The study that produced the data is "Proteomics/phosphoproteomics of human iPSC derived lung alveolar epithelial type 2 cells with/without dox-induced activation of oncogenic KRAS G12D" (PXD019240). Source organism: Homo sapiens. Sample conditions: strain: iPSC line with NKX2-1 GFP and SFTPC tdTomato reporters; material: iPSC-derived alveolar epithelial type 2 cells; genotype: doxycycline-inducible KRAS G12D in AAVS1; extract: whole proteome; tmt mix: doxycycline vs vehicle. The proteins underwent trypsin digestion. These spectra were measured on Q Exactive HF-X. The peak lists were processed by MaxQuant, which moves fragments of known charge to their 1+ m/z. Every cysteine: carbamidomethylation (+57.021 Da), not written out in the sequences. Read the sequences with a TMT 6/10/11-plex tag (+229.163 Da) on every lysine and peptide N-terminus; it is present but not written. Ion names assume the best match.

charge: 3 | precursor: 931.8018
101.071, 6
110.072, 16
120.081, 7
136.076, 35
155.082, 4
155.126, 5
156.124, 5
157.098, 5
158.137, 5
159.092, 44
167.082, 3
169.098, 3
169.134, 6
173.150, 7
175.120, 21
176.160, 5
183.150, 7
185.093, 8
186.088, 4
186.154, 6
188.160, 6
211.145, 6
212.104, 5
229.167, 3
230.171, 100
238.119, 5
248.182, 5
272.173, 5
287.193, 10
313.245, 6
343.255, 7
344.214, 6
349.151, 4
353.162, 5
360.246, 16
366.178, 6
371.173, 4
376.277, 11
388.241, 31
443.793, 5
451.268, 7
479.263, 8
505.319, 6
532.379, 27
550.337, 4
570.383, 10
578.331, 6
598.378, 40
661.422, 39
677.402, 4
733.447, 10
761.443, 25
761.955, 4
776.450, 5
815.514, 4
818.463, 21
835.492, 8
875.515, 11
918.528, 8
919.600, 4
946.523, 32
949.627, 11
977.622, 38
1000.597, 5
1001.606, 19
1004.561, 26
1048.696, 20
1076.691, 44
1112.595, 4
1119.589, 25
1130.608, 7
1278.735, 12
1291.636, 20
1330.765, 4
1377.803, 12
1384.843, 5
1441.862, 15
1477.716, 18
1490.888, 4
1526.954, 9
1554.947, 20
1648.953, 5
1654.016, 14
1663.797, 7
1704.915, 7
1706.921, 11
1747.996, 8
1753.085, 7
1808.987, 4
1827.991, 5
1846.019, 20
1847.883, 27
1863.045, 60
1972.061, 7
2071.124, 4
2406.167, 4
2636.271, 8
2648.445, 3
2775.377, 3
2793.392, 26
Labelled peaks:
175.120  y1 +R
532.379  y2 +K
661.422  y3 +E
776.450  y4 +D
875.515  y5 +V
1004.561  y6 +E
1119.589  y7 +D
1291.636  y9 +GD
1477.716  y10 +W
1663.797  y11 +W
1847.883  y13 +PS
2406.167  y18
287.193  b1 +G
388.241  b2 +T
598.378  b4 +PL
761.443  b5 +Y
818.463  b6 +G
946.523  b7 +Q
1130.608  b9 +PS
1112.595  b9-H2O
360.246  a2
570.383  a4
733.447  a5
918.528  a7
2793.392  p
349.151  int. YGQ
353.162  int. PSW-H2O
371.173  int. PSW
101.071  immonium Q
136.076  immonium Y
159.092  immonium W
230.171  intact tag
Peptide candidates: {"GTPLYGQPSWWGDDEVDEKR": "confident"}
Formula: C120[13C]8H187N29[15N]2O39
Theoretical neutral mass: 2792.3812 Da
Bonds covered: 16 of 19
Source protein: Centrosomal protein of 170 kDa (CEP170, Q5SW79)
Location: 173-192
Neutral mass: 2792.384 Da
Residues whose order the peaks leave open: P3-L4, P8-S9, G12-D13